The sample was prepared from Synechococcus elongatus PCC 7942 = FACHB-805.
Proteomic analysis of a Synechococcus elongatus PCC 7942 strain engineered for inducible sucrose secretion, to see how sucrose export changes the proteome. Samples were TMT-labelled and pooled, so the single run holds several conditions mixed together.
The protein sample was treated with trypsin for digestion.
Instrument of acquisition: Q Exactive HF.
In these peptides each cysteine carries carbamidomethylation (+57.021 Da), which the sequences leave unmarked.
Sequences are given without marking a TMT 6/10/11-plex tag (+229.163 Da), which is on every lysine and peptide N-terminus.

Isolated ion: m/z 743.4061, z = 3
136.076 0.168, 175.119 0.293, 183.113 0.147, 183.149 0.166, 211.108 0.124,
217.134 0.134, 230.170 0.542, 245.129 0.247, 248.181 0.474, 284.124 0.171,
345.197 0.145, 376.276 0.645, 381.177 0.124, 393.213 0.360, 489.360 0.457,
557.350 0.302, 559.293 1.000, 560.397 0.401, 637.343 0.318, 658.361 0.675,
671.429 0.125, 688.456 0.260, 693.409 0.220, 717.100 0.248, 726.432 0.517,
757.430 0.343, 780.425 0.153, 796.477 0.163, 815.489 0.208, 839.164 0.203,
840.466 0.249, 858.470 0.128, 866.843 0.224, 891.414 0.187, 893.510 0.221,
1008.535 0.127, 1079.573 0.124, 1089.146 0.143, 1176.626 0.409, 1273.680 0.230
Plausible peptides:
  DVDVVTPPPADILTEVYR: 99%
Precursor error: +1.2 ppm
Explained intensity: 51%
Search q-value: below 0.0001
Protein match: Histidine biosynthesis bifunctional protein HisIE (hisI, Q31LP4)
Precursor neutral mass: 2227.196 Da
Matched peaks:
136.076 → imm Y
175.119 → y1
230.170 → tag ion
284.124 → internal PAD
345.197 → b1
381.177 → internal PPAD
393.213 → internal TPPP
559.293 → b3
637.343 → y11++
658.361 → b4
757.430 → b5
780.425 → y6
840.466 → b6-H2O
858.470 → b6
893.510 → y7
1008.535 → y8
1079.573 → y9
1176.626 → y10
1273.680 → y11